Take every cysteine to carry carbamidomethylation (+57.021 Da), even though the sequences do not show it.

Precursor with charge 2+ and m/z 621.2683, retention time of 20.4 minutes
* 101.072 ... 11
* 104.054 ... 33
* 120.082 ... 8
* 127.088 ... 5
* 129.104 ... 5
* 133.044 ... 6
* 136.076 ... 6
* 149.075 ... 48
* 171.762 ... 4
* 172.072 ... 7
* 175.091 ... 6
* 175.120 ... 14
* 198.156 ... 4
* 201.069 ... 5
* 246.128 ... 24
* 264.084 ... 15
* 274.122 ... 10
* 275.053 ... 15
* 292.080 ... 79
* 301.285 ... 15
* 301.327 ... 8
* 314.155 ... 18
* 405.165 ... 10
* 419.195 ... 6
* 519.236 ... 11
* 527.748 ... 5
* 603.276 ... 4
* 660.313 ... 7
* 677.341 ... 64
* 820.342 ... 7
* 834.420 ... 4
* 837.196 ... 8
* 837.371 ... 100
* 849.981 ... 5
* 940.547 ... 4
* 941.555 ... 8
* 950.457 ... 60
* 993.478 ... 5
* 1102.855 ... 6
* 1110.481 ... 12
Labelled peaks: {"Q immonium": 101.072, "M immonium": 104.054, "C(cam) immonium": 133.044, "Y immonium": 136.076, "y1": 175.120, "internal CI-CO": 246.128, "a2": 264.084, "internal CI": 274.122, "b2": 292.080, "b3": 405.165, "y6-NH3": 660.313, "y6": 677.341, "y7-NH3": 820.342, "y7": 837.371, "y8": 950.457, "y9": 1110.481}
Ranking:
1. MCICGPGYQR | 99%
Chemical formula: C50H80N16O15S3 | Matched intensity: 68% | Cleavages seen: 5 of 9 | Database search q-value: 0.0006 | Precursor neutral mass: 1240.522 Da | Specificity: one end was not made by the enzyme | Residues the ladder does not order: G5-Q9

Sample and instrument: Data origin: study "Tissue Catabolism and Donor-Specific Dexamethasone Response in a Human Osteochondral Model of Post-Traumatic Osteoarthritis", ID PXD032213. The analysed material came from Homo sapiens. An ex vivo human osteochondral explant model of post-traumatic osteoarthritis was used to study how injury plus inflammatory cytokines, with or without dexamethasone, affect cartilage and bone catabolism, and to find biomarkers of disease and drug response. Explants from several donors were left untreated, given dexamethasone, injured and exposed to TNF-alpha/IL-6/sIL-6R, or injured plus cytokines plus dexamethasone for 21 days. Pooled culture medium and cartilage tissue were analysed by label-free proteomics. Sample details: material: explant culture medium; clinical group: normal (Collins grade 0-1); treatment: no treatment; time: pooled medium days 3-21; medium: low-glucose phenol red-free DMEM. The proteins had been digested by trypsin. MS2 spectra: HCD, acquired on Q Exactive HF-X.